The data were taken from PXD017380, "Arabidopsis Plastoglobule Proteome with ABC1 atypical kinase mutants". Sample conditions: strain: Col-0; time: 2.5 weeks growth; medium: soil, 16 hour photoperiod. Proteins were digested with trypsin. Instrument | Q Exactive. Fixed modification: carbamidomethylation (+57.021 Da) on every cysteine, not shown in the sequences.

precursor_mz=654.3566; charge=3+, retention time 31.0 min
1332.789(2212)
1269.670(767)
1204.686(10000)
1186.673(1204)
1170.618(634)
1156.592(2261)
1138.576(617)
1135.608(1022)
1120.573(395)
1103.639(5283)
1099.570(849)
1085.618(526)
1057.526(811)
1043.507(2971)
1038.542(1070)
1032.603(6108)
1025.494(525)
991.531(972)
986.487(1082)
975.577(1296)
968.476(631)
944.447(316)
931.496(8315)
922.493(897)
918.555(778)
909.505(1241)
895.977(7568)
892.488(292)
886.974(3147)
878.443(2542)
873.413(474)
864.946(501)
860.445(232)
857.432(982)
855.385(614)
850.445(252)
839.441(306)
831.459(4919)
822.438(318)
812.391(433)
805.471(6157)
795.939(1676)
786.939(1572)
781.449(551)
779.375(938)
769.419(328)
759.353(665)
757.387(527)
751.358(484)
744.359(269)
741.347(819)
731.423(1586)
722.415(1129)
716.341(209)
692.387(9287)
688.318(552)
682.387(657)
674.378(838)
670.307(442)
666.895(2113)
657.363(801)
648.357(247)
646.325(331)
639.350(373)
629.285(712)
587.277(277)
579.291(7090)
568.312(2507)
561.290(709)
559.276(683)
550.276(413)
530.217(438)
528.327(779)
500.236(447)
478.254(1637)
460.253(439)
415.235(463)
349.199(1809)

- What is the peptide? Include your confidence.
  {"VAEAEEKTAGGLLLTETTK": "very strong"}

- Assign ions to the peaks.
  478.25 (y4); 500.24 (b5); 561.29 (y5-H2O); 629.29 (b6); 648.36 (precursor-H2O³⁺); 666.90 (y13²⁺); 674.38 (y6-H2O); 692.39 (y6); 722.42 (y14-H2O²⁺); 731.42 (y14²⁺); 786.94 (y15-H2O²⁺); 795.94 (y15²⁺); 805.47 (y7); 831.46 (y16²⁺); 886.97 (y17-H2O²⁺); 895.98 (y17²⁺); 918.56 (y8); 922.49 (y18-H2O²⁺); 931.50 (y18²⁺); 968.48 (b10-H2O); 975.58 (y9); 986.49 (b10); 1025.49 (b11-H2O); 1032.60 (y10); 1043.51 (b11); 1085.62 (y11-H2O); 1103.64 (y11); 1138.58 (b12-H2O); 1156.59 (b12); 1186.67 (y12-H2O); 1204.69 (y12); 1269.67 (b13); 1332.79 (y13)

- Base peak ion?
  m/z: 1204.686 | Ion: y12 | Description: the last 12 residues (TAGGLLLTETTK), charge 1+

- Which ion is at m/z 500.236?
  The peak at m/z 500.236 is b5: the first 5 residues (VAEAE), charge 1+.

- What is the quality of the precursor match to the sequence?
  Against the calculated m/z of 654.3528, the error is +5.9 ppm.

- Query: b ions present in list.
  b5, b6, b10, b11, b12 and b13.